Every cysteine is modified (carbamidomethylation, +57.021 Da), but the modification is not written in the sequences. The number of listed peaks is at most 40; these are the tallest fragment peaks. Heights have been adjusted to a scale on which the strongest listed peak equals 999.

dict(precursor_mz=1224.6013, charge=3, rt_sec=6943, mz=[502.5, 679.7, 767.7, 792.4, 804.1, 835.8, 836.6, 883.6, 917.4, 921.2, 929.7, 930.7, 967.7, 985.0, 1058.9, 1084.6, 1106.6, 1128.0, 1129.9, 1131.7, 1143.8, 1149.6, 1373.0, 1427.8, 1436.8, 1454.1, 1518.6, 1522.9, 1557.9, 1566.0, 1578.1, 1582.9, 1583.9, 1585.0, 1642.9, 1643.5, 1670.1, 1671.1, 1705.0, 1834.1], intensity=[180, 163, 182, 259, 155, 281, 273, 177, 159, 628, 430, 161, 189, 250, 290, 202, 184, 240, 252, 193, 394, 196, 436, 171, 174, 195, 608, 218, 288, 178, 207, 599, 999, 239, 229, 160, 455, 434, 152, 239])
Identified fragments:
| m/z | ion |
|---|---|
| 502.5 | y4 |
| 767.7 | y6 |
| 1129.9 | y9 |
| 1582.9 | y13 |
| 792.4 | y13(2+) |
| 1670.1 | y14 |
| 835.8 | y14(2+) |
| 985.0 | y17(2+) |
| 1058.9 | y18(2+) |
| 929.7 | b8 |
| 917.4 | b16(2+) |
| 1566.0 | y13-NH3 |
| 930.7 | b8 M+1 |
| 1671.1 | y14 M+1 |
Assignment: NIESGHYQPTTTQVFEGLSPENLYQAHQLLEK, 90%
Modifications: none; Calculated monoisotopic mass: 3670.7904 Da; Mass error: -2.3 ppm; Backbone bonds with an ion: 9 of 31; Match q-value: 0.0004; Protein match: Zinc-type alcohol dehydrogenase-like protein (NWMN_2090, A0A0H3K9W7); Residues: 291-322; Measured neutral mass: 3670.782 Da

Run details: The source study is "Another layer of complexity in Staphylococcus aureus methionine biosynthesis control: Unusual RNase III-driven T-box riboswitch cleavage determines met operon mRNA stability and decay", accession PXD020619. Sample from Staphylococcus aureus subsp. aureus str. Newman. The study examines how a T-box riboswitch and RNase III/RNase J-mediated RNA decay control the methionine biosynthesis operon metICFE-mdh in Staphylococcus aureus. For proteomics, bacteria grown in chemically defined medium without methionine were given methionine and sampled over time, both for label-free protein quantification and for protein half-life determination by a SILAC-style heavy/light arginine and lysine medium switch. Enzyme: trypsin. Precursors were fragmented using CID. Fragments were measured at unit resolution, so match them within 0.5 m/z.